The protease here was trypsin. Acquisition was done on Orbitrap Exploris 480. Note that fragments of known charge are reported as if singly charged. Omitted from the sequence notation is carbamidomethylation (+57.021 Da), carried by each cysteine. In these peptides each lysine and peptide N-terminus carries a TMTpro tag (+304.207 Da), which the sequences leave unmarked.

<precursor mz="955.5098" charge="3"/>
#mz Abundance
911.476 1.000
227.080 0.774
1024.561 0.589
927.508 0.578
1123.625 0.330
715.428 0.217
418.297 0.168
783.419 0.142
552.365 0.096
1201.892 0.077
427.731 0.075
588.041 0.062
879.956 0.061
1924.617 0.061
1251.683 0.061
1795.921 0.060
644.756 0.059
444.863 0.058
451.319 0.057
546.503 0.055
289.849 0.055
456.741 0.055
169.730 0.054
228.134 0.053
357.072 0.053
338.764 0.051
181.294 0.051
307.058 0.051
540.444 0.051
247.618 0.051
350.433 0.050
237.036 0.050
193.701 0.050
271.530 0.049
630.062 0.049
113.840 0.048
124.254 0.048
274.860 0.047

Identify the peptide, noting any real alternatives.
IYSDAGIVQISPSSTNPDYTK, probability 0.99

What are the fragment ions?
b6 911.476
b7 1024.561
y5 927.508
b8 1123.625
y3 715.428
b1 418.297
b4 783.419
y2 552.365
b9 1251.683
y1 451.319
VQ internal 228.134

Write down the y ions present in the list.
y1, y2, y3 and y5.

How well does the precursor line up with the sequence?
Error -0.9 ppm vs. calculated m/z 955.5106.